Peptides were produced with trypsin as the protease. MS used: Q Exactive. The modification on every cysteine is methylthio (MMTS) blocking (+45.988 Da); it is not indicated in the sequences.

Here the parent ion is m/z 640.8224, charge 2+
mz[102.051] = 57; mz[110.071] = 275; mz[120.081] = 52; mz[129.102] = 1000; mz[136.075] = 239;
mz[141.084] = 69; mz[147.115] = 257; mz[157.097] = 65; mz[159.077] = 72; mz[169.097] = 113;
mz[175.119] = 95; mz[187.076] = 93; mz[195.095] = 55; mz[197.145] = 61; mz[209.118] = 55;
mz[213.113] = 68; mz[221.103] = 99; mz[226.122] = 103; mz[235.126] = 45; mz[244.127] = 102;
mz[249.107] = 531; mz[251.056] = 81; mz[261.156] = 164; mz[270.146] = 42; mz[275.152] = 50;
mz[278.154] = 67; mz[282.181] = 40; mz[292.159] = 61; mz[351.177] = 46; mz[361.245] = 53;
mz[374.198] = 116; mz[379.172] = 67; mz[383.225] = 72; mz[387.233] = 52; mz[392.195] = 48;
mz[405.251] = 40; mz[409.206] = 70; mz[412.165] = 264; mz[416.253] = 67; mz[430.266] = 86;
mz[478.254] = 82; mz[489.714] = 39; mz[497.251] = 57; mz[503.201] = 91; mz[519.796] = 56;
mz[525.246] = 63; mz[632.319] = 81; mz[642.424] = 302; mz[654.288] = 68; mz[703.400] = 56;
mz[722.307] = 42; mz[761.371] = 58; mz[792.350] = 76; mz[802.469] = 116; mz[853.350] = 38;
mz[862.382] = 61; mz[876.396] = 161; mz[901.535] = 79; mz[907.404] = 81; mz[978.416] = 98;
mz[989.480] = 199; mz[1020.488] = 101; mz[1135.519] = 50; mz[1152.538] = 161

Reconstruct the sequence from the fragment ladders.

Precursor: m/z 640.8224; charge: 2+; neutral mass: 1279.630 Da.

The y ladder begins at 19.018 (water plus a proton) and is read from the C-terminus:
y1 147.115: +128.097 = K
y2 261.156: +114.041 = N
y(n) 632.319: +371.163 = an unresolved gap
y(n) 761.371: +129.052 = E
y(n) 876.396: +115.025 = D
y(n) 989.480: +113.084 = L/I
y(n) 1152.538: +163.058 = Y
What is left from the last y ion to MH+: 128.10 = K

b ions, from the N-terminus, starting at a proton (1.007):
b(n) 405.251: +404.244 = an unresolved gap
b(n) 907.404: +502.153 = an unresolved gap
b(n) 1020.488: +113.084 = L/I
Between the last b ion and the whole peptide (MH+ - H2O): 242.14 = perhaps E + L/I, or K + N (order unknown)

The complement of y 632.319 lies 258.08 from b 907.404: a mass that would fit E + E

Reading, N- to C-terminus: KYLDE{258.08}LNK (unresolved stretches are given as masses). L is written for L/I.

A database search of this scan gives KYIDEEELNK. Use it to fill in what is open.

258.08: EE, 258.085 by calculation
Its calculated mass is 1279.630 Da, and the precursor gives 1279.630.

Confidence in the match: 99%
Annotation: 147.115 y1, 261.156 y2, 632.319 y5, 761.371 y6, 876.396 y7, 989.480 y8, 1152.538 y9, 405.251 b3, 907.404 b7, 1020.488 b8, 129.102 y1-18, 244.127 y2-17, 1135.519 y9-17, 136.075 immonium Y